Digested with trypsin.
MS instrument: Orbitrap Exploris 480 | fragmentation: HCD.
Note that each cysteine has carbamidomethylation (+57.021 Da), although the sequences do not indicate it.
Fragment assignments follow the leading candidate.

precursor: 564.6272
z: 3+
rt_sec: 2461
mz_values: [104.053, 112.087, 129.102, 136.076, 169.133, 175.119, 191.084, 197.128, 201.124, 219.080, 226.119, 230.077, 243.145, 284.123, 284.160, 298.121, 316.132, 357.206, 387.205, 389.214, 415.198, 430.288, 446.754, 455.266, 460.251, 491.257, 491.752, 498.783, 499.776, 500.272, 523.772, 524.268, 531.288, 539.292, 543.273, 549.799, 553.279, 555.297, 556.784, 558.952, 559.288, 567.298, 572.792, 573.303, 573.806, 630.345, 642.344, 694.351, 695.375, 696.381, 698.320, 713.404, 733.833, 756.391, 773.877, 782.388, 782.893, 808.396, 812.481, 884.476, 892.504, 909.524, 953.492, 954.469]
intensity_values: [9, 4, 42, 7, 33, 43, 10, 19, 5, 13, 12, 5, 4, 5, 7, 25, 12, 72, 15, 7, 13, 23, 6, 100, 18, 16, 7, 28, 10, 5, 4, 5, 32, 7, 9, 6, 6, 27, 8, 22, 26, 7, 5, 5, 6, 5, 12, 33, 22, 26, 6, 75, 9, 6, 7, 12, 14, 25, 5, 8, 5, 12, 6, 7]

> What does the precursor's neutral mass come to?
Taking the proton mass 1.00728 off the m/z and then multiplying by 3 gives 1690.860 Da.

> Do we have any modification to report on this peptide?
Negative.

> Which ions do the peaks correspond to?
175.119 [y1]; 389.214 [y3]; 460.251 [y4]; 531.288 [y5]; 694.351 [y6]; 808.396 [y7]; 782.388 [y14^2+]; 543.273 [b5]; 642.344 [b6]; 756.391 [b7]; 884.476 [b8]; 773.877 [y14-17^2+]; 491.257 [b9-17^2+]; 558.952 [precursor-17^3+]; 112.087 [imm. R-17]; 136.076 [imm. Y]; 559.288 [precursor-17^3+ isotope]; 782.893 [y14^2+ isotope]

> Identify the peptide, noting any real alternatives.
KGEDIVNKNYAAVDR
Chance of being right: 0.99
Probable co-eluting peptide: MSPVPADVRR, charge 2, m/z 564.30; its peaks: 219.080 [b2]; 316.132 [b3]; 415.198 [b4]; 430.288 [y3]; 698.320 [b7]; 713.404 [y6]; 909.524 [y8]; 953.492 [b9]